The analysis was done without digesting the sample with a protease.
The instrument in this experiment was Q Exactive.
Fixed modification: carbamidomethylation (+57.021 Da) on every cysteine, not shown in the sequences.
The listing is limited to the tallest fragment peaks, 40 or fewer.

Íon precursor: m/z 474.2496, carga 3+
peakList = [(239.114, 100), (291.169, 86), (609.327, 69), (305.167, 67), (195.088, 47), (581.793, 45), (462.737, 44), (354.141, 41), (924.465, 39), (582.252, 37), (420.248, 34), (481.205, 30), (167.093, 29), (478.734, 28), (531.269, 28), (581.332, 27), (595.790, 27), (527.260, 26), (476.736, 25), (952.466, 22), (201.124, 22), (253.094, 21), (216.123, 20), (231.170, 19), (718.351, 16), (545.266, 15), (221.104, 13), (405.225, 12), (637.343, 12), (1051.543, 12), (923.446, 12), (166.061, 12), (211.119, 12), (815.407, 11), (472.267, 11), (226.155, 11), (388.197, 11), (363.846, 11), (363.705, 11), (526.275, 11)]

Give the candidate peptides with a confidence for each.
THDLDFRAPHVL (almost certain)

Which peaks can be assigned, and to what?
231.170: y2 | 420.248: y7^2+ | 239.114: b2 | 354.141: b3 | 582.252: b5 | 478.734: b8^2+ | 527.260: b9^2+ | 595.790: b10^2+ | 221.104: b2-H2O | 211.119: a2 | 405.225: internal-APHV | 472.267: internal-FRAP | 481.205: internal-HDLD

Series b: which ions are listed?
b2, b3, b5, b8, b9 and b10.